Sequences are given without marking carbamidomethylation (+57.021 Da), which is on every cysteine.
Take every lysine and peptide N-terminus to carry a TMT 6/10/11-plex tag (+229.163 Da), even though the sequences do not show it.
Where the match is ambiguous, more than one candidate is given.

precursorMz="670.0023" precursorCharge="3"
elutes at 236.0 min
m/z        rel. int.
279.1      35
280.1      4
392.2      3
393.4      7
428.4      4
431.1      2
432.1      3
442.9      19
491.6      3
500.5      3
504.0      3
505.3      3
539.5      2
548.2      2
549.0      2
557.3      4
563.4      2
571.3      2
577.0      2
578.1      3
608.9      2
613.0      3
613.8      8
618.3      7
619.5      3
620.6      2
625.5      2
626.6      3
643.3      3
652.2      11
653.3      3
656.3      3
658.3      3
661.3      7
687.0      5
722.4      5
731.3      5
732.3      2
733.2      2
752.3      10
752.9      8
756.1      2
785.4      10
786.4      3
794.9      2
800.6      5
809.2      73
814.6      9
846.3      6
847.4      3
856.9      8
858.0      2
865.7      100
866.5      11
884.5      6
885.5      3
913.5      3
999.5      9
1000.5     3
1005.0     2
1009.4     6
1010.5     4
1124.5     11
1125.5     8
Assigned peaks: 279.1 is y2 +PY; 392.2 is y3 +L; 505.3 is y4 +L; 1009.4 is y8; 1124.5 is y9 +D; 428.4 is b2 +VV; 557.3 is b3 +E; 785.4 is b5 +NN; 884.5 is b6 +V; 442.9 is b6^2; 999.5 is b7 +D; 500.5 is b7^2; 687.0 is b10^2 +PEM[+15.9949]; 752.3 is b11^2 +M; 809.2 is b12^2 +L; 865.7 is b13^2 +L; 856.9 is b13-18^2 or b13-17^2; 786.4 is b5 isotope; 885.5 is b6 isotope; 1000.5 is b7 isotope; 1010.5 is y8 isotope; 1125.5 is y9 isotope
Peptide call: VVENNVDPEM[+15.9949]MLLPY
Confidence: 0.75
Other candidates: VVENNVDPEMM[+15.9949]LLPY (prob. 0.25)
The doubt is over which residue is modified.
Protein match: Aldehyde oxidase 1 (Aox1, Q9Z0U5); Protein positions: 15-29; Protein's organism: Rattus norvegicus; Neutral mass: 2006.985 Da

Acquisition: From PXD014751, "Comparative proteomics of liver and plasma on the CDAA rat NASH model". The sample comes from Rattus norvegicus. Protease: trypsin. The measurements used Orbitrap Fusion Lumos as the mass spectrometer and CID for fragmentation. Fragment tolerance: 0.5 m/z.